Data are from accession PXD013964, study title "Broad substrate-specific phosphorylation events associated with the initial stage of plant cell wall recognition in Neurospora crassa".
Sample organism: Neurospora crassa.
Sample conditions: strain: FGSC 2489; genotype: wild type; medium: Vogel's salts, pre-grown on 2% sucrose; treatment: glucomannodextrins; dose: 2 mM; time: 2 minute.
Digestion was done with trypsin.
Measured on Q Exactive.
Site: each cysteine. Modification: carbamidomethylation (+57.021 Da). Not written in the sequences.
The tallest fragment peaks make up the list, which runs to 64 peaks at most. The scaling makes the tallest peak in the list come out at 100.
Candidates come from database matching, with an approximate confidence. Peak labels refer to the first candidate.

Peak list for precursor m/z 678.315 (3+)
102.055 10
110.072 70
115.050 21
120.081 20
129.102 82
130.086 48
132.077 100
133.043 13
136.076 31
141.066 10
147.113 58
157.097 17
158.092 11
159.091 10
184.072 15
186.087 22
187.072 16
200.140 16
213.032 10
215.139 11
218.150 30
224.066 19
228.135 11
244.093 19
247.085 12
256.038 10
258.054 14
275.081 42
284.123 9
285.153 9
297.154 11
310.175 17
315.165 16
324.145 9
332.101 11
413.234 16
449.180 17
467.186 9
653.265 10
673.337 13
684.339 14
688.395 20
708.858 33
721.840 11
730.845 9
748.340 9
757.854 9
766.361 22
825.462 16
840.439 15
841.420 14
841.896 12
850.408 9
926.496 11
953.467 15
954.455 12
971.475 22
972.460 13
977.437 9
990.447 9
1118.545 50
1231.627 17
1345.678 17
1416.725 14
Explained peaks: 147.113: y1 +K; 310.175: y2 +Y; 684.339: y5 +PYN; 840.439: y6 +R; 971.475: y7 +M; 1118.545: y8 +F; 1231.627: y9 +I; 1345.678: y10 +N; 673.337: y10 2+; 1416.725: y11 +A; 708.858: y11 2+; 275.081: b2 +NC; 332.101: b3 +G; 129.102: y1-H2O; 130.086: y1-NH3; 954.455: y7-NH3; 258.054: b2-NH3; 247.085: a2; 228.135: internal GVA; 244.093: internal GEG; 285.153: internal VAN; 102.055: imm. E; 120.081: imm. F; 133.043: imm. C(cam); 136.076: imm. Y
Peptide: NCGEGVANIFMRPYNYK 99%
Chemical formula: C89H133N25O26S2
Share of listed intensity explained: 47%
Cleavages seen: 11 of 16
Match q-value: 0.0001
Protein match: UDP-galactopyranose mutase (NCU01824, Q1K582)
Protein positions: 147-163
Species: Neurospora crassa
Neutral mass: 2031.923 Da
Residues whose order the peaks leave open: N1-C2, E4-V6, P13-N15